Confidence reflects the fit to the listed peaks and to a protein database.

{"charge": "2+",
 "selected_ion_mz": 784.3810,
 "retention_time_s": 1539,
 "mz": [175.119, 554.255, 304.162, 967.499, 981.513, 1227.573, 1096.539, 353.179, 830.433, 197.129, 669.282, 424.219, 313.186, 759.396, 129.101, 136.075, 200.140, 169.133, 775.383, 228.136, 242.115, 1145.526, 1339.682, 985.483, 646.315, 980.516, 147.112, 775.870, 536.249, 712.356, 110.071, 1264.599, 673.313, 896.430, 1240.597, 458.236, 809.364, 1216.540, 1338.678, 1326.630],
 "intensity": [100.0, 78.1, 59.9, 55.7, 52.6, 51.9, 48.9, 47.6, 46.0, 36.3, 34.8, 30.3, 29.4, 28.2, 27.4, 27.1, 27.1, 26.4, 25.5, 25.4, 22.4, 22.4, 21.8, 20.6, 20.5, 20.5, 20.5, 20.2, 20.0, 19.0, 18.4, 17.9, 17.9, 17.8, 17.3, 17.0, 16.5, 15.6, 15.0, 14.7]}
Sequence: SGPVMEHALLNDER (near certain, 99%)
Precursor mass error: +0.9 ppm; Neutral mass: 1566.747 Da; Stretches of unproven order: S1-G2, L10-D12
Ions assigned: imm H 110.071 | internal-PV-CO 169.133 | y1 175.119 | internal-PV 197.129 | internal-LN-CO 200.140 | internal-LN 228.136 | b3 242.115 | y2 304.162 | y5 646.315 | y12^2 712.356 | y6 759.396 | prec-H2O^2 775.383 | prec-NH3^2 775.870 | b8 809.364 | y7 830.433 | y8 967.499 | y9 1096.539 | y10 1227.573 | b12 1264.599 | y11 1326.630

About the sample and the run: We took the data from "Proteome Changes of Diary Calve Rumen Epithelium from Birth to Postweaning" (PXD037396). organism=Bos taurus. The sample: strain: Holstein; material: rumen epithelium. Digest: trypsin. Fragmentation by HCD; spectra measured on Q Exactive HF.